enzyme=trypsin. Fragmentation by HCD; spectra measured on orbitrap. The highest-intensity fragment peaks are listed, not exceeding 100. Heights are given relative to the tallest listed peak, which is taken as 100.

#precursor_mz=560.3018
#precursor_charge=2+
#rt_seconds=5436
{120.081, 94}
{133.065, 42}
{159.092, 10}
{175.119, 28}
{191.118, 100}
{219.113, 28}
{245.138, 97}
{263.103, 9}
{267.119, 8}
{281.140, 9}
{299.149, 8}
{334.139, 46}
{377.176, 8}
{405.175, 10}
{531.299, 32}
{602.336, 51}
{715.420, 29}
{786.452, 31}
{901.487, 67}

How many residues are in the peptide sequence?
It has 10 residues.

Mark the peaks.
175.119 -> y1; 531.299 -> y4; 602.336 -> y5; 715.420 -> y6; 786.452 -> y7; 901.487 -> y8; 219.113 -> b2; 334.139 -> b3; 405.175 -> b4; 191.118 -> a2; 263.103 -> int. FD; 120.081 -> immonium F; 159.092 -> immonium W

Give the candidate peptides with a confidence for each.
AFDALAAWVR (0.99)

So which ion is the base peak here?
m/z 191.118 is identified as a2, representing the first 2 residues (AF), charge 1+, minus CO.

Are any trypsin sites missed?
No missed sites.